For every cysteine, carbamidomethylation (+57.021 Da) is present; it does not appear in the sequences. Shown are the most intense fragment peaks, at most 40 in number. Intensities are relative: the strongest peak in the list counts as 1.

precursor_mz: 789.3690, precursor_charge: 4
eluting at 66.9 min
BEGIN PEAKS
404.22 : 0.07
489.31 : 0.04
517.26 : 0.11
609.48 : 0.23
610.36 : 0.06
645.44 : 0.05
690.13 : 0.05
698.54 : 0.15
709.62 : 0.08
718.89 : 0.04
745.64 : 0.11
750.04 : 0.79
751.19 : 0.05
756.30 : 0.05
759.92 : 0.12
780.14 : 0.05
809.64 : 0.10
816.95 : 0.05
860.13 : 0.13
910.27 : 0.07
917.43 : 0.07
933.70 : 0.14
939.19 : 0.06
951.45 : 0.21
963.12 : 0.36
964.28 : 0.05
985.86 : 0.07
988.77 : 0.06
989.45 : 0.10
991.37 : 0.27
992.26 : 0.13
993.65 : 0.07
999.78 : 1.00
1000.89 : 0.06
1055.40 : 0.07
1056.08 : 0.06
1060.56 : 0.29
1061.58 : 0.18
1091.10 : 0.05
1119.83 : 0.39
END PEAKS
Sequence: SAPCHGPPLGAEN(deam)FTVTVANEHRGSQAVSY [likely]
Fragment annotation:
* 999.78 = y28+++
* 1119.83 = y21++
* 963.12 = b28+++
* 991.37 = y18++
* 933.70 = y17++
* 860.13 = y16++
* 759.92 = y14++
* 809.64 = y15++
* 917.43 = b9+
* 1055.40 = y19++
* 816.95 = y23+++
* 645.44 = b13++
* 1091.10 = y20++
* 718.89 = b14++

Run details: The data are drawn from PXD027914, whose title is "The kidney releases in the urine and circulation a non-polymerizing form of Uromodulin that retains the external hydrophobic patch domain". Organism: Homo sapiens. Sample details: method: Orbitrap Fusion Lumos, chymotrypsin digest, CID. Proteins were cut into peptides with chymotrypsin. Which fragmentation method? CID. MS2 resolution: low (0.5 m/z tolerance).